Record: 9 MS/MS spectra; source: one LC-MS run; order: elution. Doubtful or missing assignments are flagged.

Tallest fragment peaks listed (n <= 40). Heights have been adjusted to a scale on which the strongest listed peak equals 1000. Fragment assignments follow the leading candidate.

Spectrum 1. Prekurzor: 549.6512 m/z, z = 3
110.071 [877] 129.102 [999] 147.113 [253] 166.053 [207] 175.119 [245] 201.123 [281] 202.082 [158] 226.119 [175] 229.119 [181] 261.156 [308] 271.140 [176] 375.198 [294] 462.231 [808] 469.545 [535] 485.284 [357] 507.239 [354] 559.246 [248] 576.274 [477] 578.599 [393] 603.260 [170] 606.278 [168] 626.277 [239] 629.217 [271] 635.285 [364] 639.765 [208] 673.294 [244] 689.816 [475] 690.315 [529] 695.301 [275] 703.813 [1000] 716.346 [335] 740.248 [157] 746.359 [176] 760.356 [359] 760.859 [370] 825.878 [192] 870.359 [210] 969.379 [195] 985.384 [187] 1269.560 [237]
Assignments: nothing assigned
Candidate peptides: unknown
Neutral mass: 1645.932 Da
Some peaks fit a peptide that may have been co-isolated: KTEDEIHEDTAHLMTTSNNNSNNK [z=5] - y1 147.113, y2 261.156, y3 375.198, y4 462.231, y5 576.274, b5 603.260, y6 690.315, b6 716.346, b11 1269.560

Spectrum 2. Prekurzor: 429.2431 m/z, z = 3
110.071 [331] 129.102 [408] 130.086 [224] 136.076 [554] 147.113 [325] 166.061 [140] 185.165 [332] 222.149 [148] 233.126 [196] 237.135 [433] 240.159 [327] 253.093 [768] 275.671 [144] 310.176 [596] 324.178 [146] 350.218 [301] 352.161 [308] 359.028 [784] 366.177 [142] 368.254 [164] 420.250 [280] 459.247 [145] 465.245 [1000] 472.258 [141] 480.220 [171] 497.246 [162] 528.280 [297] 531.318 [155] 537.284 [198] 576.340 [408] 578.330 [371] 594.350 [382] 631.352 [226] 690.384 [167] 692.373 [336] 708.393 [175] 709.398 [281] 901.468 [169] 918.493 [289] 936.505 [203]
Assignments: nothing assigned
Candidate peptides: no peptide assigned
Neutral mass: 1284.707 Da

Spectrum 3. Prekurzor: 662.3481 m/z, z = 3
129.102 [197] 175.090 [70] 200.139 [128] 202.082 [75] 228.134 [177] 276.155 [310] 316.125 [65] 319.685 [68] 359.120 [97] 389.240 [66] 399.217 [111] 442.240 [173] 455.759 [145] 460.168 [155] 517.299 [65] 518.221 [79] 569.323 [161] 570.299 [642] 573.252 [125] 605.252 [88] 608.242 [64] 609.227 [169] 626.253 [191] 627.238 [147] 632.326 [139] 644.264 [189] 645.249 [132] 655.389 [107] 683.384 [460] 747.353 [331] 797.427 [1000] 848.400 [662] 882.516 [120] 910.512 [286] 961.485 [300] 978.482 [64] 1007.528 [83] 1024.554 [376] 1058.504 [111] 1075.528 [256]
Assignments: nothing assigned
Candidate peptides: no reliable match
Neutral mass: 1984.022 Da

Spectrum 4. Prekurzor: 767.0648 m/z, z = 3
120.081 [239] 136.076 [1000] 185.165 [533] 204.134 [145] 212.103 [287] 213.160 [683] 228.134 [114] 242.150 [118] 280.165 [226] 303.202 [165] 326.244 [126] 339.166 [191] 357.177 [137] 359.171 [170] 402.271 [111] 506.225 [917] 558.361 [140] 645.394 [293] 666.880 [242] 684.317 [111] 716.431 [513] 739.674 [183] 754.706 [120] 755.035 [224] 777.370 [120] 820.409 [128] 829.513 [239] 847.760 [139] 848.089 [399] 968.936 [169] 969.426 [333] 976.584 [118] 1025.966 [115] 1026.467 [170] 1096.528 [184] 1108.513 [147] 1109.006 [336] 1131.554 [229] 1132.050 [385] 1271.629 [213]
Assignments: nothing assigned
Candidate peptides: unknown
Neutral mass: 2298.173 Da

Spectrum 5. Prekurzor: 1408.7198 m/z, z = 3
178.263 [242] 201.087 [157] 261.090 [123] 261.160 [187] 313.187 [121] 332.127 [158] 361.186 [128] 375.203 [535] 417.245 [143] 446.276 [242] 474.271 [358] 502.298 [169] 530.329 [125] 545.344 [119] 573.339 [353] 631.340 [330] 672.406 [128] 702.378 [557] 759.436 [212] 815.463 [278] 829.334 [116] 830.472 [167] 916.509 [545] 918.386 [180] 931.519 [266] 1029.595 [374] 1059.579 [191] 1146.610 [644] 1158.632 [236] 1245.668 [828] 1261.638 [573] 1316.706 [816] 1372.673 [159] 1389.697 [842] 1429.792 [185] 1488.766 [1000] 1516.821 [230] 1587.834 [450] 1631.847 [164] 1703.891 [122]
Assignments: nothing assigned
Candidate peptides: no peptide assigned
Neutral mass: 4223.138 Da

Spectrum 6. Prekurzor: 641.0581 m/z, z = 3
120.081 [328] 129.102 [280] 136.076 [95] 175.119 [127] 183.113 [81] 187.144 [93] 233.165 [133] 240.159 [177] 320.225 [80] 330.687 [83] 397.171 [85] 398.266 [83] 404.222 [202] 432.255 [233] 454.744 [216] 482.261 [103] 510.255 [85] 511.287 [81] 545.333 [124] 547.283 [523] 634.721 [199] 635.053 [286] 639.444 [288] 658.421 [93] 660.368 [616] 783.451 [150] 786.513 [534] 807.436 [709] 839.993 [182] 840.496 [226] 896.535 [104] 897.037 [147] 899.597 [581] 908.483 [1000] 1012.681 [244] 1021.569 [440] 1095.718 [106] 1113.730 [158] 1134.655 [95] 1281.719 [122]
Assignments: {"840.496": "y15²⁺", "897.037": "y16²⁺", "129.102": "y1-H2O", "635.053": "precursor-H2O³⁺"}
Candidate peptides:
  KLTTNLLLKNLTGLNHK, 0.60
Neutral mass: 1920.152 Da

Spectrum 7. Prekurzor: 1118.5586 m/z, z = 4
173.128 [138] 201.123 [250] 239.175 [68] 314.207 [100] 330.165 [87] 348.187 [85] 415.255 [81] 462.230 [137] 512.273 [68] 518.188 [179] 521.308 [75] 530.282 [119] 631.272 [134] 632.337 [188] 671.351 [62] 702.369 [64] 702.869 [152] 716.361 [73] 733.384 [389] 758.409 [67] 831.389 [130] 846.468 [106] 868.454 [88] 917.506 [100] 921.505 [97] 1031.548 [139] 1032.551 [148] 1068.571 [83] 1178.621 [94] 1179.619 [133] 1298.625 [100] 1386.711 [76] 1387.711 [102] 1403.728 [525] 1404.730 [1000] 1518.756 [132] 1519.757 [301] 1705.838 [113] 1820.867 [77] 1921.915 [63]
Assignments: nothing assigned
Candidate peptides: no reliable match
Neutral mass: 4470.205 Da

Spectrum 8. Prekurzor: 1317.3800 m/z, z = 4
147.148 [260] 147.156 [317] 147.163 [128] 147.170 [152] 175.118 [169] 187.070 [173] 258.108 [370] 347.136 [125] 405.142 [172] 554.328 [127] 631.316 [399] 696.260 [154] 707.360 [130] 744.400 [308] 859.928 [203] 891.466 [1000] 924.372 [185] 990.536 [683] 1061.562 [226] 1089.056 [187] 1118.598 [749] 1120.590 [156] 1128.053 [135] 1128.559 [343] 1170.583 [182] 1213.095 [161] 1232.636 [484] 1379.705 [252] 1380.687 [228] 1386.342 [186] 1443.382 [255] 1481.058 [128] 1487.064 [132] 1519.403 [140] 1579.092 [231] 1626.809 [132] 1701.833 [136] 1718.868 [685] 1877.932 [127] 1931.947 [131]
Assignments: nothing assigned
Candidate peptides: no peptide assigned
Neutral mass: 5265.491 Da

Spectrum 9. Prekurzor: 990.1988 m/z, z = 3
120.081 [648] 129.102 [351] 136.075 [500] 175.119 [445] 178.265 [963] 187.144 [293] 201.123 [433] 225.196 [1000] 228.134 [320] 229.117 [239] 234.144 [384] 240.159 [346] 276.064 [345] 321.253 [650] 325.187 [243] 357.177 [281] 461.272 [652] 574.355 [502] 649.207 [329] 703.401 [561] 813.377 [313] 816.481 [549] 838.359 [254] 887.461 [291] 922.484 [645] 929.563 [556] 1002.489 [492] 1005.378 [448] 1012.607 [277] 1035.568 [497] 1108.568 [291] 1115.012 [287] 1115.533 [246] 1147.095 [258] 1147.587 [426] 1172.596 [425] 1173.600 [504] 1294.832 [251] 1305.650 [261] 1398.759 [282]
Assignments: nothing assigned
Candidate peptides: unidentified
Neutral mass: 2967.575 Da

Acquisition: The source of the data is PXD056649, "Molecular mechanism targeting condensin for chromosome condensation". In terms of species, the sample is from Saccharomyces cerevisiae. Crosslinking mass spectrometry of recombinant budding yeast proteins to map how the shugoshin Sgo1 binds the condensin subunit Ycg1. Full-length Sgo1 with the condensin holo-complex, and an Sgo1 fragment (350-590) with a Ycg1-Brn1 subcomplex, were crosslinked with BS3 or EDC and the crosslinked bands were digested and analysed. The sample: material: recombinant full-length Sgo1 with condensin holo-complex; treatment: BS3 crosslinking; extract: gel band, GluC then trypsin digest. The peptides result from digestion with trypsin. The instrument was Orbitrap Fusion Lumos.